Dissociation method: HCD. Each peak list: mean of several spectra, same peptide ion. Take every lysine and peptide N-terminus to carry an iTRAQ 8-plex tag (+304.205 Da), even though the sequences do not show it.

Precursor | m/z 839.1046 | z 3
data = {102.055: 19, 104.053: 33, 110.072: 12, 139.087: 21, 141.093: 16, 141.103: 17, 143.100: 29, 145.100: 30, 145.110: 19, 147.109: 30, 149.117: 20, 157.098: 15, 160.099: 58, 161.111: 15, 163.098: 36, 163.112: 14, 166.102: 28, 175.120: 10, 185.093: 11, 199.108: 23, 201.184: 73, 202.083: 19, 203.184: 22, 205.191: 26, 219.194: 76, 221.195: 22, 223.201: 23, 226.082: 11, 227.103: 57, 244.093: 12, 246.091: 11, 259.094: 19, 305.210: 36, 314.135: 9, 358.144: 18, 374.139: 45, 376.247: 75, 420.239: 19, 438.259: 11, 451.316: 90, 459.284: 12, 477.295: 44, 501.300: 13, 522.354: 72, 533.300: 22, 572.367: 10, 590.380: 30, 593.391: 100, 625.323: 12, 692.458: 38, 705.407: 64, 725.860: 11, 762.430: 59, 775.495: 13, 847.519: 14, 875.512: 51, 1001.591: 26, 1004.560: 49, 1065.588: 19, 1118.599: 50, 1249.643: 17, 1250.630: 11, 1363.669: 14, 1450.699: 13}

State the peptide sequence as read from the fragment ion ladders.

A neutral mass of 2514.292 Da follows from the precursor at m/z 839.1046 with charge 3+.

The y ions, taken from the C-terminus, build up from water plus a proton (19.018):
y1 451.316: +432.298 = K(+304.21)
y2 522.354: +71.038 = A
y3 593.391: +71.037 = A
y4 692.458: +99.067 = V
y ion 1065.588: +373.130 = a gap that this step does not resolve
From the final y ion to the whole peptide (MH+): 1449.71 = a gap that this step does not resolve

Take a proton (1.007) as the start and read the b series from the N-terminus:
b1 376.247: +375.240 = A with the terminal +304.21
b2 477.295: +101.048 = T
b3 590.380: +113.085 = L/I
b4 705.407: +115.027 = D
b5 762.430: +57.023 = G
b6 875.512: +113.082 = L/I
b7 1004.560: +129.048 = E
b8 1118.599: +114.039 = N
b9 1249.643: +131.044 = M
b10 1363.669: +114.026 = N
b11 1450.699: +87.030 = S

Together the steps give ATLDGLENMNS{373.130}VAAK, with each open stretch written as its mass. L = Leu or Ile.

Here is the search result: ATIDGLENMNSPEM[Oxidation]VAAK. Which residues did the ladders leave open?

The gap of 373.130 is PEM[Oxidation], calculated 373.131.
The whole peptide comes to 2514.292 Da, against 2514.292 measured.

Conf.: near certain, 99%
Identified fragments: 102.06 imm E; 104.05 imm M; 157.10 int. SP-CO; 185.09 int. SP; 199.11 int. PE-CO; 202.08 int. NS; 226.08 int. EN-H2O; 227.10 int. PE; 244.09 int. EN; 246.09 int. NM; 305.21 whole tag; 314.14 int. SPE; 374.14 int. PEM[Oxidation]; 376.25 b1+; 451.32 y1+; 459.28 b2-H2O+; 477.30 b2+; 501.30 y7-CH4SO++; 522.35 y2+; 533.30 y7++; 572.37 b3-H2O+; 590.38 b3+; 593.39 y3+; 625.32 y9-NH3++; 692.46 y4+; 705.41 b4+; 762.43 b5+; 775.50 y5-CH4SO+; 847.52 a6+; 875.51 b6+; 1001.59 y7-CH4SO+; 1004.56 b7+; 1065.59 y7+; 1118.60 b8+; 1249.64 b9+; 1250.63 b9+ isotope; 1363.67 b10+; 1450.70 b11+